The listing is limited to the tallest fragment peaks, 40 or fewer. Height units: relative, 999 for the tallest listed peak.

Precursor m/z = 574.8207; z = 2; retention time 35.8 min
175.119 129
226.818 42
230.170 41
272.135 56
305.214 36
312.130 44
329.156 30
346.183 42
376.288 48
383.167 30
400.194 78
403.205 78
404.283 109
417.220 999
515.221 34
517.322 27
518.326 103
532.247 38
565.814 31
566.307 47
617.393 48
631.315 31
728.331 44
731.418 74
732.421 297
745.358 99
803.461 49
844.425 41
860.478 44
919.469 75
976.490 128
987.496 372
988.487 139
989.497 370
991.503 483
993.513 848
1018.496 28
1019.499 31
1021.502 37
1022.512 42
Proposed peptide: (+304.21)-VNVDAGNR
Confidence in the match: firm
Elemental formula: C41[13C]7H82N14[15N]2O16; Matched intensity: 45%; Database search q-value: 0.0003; Measured neutral mass: 1147.627 Da; Order not shown by the fragments: none
Fragment ions:
| m/z | ion |
|---|---|
| 175.12 | y1 |
| 272.14 | y2-NH3 |
| 305.21 | intact tag |
| 329.16 | y3-NH3 |
| 346.18 | y3 |
| 376.29 | a1 |
| 400.19 | y4-NH3 |
| 404.28 | b1 |
| 417.22 | y4 |
| 515.22 | y5-NH3 |
| 518.33 | b2 |
| 532.25 | y5 |
| 565.81 | parent-H2O^2 |
| 566.31 | parent-NH3^2 |
| 617.39 | b3 |
| 631.32 | y6 |
| 728.33 | y7-NH3 |
| 732.42 | b4 |
| 745.36 | y7 |
| 803.46 | b5 |
| 860.48 | b6 |

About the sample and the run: The peptides result from digestion with trypsin. Instrument for these spectra: Orbitrap Fusion Lumos.